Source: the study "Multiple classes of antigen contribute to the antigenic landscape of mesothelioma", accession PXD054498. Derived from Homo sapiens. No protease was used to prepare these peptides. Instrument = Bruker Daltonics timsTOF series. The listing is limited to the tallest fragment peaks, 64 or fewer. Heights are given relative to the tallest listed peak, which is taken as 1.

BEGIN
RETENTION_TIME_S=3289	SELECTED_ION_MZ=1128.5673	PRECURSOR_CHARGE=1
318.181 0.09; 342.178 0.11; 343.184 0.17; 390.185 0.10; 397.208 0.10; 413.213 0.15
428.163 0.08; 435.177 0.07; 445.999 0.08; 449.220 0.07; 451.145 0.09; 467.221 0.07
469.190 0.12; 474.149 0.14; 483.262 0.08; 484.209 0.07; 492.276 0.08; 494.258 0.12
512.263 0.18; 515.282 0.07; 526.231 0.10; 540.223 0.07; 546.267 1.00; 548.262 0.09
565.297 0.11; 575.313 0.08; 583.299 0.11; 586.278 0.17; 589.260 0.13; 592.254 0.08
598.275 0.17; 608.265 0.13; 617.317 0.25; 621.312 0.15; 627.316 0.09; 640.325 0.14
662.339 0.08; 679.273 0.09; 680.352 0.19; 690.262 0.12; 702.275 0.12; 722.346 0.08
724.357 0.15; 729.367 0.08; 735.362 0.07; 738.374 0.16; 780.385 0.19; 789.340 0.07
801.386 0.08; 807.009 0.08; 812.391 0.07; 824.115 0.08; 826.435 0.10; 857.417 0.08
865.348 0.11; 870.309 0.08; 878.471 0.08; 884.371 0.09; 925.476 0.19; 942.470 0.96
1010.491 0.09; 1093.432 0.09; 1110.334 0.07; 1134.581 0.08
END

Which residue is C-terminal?
Tryptophan (W)

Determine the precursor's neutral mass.
From (m/z − 1.00728) × 1 we get 1127.560 Da.

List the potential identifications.
* SVPDLAPMLW (99%)

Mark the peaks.
y2 (318.18) | y3 (449.22) | y4 (546.27) | y5 (617.32) | y8 (942.47) | b5 (512.26) | b6 (583.30) | b7 (680.35) | b5-H2O (494.26) | b6-H2O (565.30) | b7-H2O (662.34) | PML internal (342.18) | PDLA internal (397.21) | LAPM internal (413.21)

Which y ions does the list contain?
y2, y3, y4, y5 and y8.

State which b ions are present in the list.
b5, b6 and b7.